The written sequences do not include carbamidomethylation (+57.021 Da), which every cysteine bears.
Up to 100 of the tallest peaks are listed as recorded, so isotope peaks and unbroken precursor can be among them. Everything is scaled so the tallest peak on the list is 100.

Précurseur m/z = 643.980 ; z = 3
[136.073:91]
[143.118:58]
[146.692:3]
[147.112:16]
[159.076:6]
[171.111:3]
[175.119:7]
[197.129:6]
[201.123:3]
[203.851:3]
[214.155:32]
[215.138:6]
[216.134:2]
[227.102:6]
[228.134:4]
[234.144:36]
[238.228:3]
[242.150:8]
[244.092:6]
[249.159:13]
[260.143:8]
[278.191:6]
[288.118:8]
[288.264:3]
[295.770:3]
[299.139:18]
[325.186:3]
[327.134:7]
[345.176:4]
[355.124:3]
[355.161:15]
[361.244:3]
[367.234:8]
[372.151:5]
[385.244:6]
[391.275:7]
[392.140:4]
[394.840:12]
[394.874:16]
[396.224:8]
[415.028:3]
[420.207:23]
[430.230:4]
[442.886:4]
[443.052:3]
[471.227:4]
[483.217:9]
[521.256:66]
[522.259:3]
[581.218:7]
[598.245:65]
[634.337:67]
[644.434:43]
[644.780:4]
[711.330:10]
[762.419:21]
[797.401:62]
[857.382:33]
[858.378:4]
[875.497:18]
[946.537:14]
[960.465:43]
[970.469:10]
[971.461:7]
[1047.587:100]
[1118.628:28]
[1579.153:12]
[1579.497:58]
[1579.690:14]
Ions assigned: y1 +K 147.11 | y2 +S 234.14 | y4 +GE 420.21 | y5 +T 521.26 | y6 +I 634.34 | y7 +Y 797.40 | y8 +Y 960.47 | b2 +MK 260.14 | b7 857.38 | b8 +I 970.47 | y2-H2O 216.13 | y3-H2O 345.18 | b5-NH3^2+ 299.14 | TG internal 159.08 | IT-H2O internal 197.13 | IT internal 215.14 | PE internal 227.10 | QD internal 244.09 | TGE internal 288.12 | YY internal 327.13 | PEQ internal 355.16 | QQD internal 372.15 | PEQQ internal 483.22 | PEQQD internal 598.25 | PEQQDI internal 711.33 | immonium Y 136.07 | y5 isotope 522.26 | b7 isotope 858.38
Sequences that fit:
1. MKPEQQDIYYITGESK: confident, 99%
Elemental formula: C85H132N20O29S
Theoretical neutral mass: 1928.9190 Da
Matched intensity: 53%
Cleavages seen: 9 of 15
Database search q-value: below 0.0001
Order not shown by the fragments: M1-K2, P3-D7, G13-E14

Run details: The biological source of the sample is Schistosoma mansoni. Conditions of this sample: material: esophageal fragment of adult worm; time: adult, 45 days after mouse infection. enzyme=trypsin. For these measurements the instrument was Q Exactive HF.